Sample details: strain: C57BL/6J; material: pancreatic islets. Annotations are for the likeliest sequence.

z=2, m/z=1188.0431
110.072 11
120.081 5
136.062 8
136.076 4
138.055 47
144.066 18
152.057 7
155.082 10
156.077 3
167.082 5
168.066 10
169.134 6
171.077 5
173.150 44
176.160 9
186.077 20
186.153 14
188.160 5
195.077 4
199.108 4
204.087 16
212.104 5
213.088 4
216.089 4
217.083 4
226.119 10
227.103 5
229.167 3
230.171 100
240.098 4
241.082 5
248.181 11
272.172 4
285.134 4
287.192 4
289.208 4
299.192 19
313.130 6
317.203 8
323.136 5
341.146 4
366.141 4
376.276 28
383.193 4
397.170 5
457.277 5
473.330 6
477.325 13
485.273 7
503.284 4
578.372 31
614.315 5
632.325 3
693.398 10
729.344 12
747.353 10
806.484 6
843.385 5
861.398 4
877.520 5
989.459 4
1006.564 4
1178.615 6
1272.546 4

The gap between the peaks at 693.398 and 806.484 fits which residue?
The residue mass of leucine or isoleucine (L/I) is 113.084, which matches the gap of 113.086.

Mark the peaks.
376.276 [y1], 477.325 [y2], 578.372 [y3], 693.398 [y4], 806.484 [y5], 877.520 [y6], 1006.564 [y7], 1178.615 [y9], 397.170 [b1], 485.273 [b2-H3PO4], 614.315 [b3-H3PO4], 729.344 [b4-H3PO4], 843.385 [b5-H3PO4], 230.171 [whole tag]

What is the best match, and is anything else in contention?
* [TMT6plex]-S[Phospho]WEDNQQGDEALDTTK[TMT6plex]: 99%

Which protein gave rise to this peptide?
Testican-2 (Spock2, Q9ER58), residues 72 to 87.

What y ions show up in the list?
y1, y2, y3, y4, y5, y6, y7 and y9.

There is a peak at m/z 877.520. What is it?
The peak at m/z 877.520 is y6: the last 6 residues (ALDTTK), charge 1+.